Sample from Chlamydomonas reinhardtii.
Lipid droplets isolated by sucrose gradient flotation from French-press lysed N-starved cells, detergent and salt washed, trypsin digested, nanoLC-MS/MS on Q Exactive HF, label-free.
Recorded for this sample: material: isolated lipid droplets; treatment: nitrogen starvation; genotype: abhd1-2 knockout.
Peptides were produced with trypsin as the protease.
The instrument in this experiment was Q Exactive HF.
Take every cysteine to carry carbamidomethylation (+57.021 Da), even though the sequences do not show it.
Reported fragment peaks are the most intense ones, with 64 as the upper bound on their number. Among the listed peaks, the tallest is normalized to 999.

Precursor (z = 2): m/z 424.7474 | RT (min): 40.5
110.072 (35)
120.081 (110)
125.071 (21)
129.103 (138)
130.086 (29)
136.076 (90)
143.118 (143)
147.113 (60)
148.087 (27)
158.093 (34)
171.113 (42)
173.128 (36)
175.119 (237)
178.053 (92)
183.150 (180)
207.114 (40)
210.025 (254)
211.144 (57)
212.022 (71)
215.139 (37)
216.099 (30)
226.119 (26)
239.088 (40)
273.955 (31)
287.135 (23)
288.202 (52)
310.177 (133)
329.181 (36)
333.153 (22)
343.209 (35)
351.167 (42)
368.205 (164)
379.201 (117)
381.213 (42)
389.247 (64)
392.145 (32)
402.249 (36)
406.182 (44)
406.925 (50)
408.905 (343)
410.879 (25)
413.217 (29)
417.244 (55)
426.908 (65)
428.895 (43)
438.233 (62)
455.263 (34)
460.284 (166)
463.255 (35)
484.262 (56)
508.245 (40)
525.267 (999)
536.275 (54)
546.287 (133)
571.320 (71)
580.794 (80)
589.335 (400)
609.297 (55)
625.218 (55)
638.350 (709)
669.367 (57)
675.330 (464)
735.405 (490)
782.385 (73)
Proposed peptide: LPISGAYK
Posterior probability: 0.99
Formula: C40H65N9O11
Intensity explained: 44%
Bonds covered: 7 of 7
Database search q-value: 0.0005
Measured neutral mass: 847.480 Da
Peak labels: 147.113 -> y1 +K | 310.177 -> y2 +Y | 381.213 -> y3 +A | 438.233 -> y4 +G | 525.267 -> y5 +S | 638.350 -> y6 +I | 735.405 -> y7 +P | 368.205 -> y7^2 | 211.144 -> b2 +LP | 129.103 -> y1-H2O | 130.086 -> y1-NH3 | 508.245 -> y5-NH3 | 183.150 -> a2 | 216.099 -> int SGA | 329.181 -> int ISGA | 136.076 -> immonium Y